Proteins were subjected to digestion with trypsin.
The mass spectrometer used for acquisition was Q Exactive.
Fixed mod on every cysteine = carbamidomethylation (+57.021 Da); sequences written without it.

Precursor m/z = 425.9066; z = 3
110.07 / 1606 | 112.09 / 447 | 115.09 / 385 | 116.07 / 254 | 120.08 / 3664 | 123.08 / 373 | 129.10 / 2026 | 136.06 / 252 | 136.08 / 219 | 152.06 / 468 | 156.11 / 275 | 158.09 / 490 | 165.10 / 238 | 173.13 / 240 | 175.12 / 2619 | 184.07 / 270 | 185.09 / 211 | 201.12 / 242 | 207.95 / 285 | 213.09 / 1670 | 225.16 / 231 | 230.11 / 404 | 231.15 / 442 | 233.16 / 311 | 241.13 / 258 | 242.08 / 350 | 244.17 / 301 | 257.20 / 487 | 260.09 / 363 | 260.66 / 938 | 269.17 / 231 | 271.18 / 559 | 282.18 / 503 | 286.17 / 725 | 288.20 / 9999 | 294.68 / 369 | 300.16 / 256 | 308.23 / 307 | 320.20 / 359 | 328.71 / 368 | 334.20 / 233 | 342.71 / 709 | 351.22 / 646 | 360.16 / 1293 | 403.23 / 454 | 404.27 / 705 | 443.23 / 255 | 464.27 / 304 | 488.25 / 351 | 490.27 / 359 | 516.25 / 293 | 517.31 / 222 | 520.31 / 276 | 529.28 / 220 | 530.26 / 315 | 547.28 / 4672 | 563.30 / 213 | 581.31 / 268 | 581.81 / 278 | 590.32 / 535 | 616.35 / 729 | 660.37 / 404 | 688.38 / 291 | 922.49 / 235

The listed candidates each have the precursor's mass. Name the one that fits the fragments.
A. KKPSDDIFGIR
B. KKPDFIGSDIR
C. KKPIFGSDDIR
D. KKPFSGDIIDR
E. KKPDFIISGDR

The answer is KKPDFIGSDIR, option B. For the b and y ions, the match counts are 4 for A, 9 for B, 5 for C, 5 for D and 6 for E.

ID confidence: 99%
Peak annotations:
- 112.09: imm. R-NH3
- 120.08: imm. F
- 129.10: b2²⁺
- 158.09: y1-NH3
- 175.12: y1
- 185.09: PD-CO internal
- 213.09: PD internal
- 242.08: GSD-H2O internal
- 257.20: b2
- 260.09: GSD internal
- 271.18: y2-NH3
- 288.20: y2
- 300.16: b5-NH3²⁺
- 360.16: PDF internal
- 403.23: y3
- 488.25: KPDF internal
- 490.27: y4
- 529.28: y5-H2O
- 530.26: y5-NH3
- 547.28: y5
- 616.35: b5
- 660.37: y6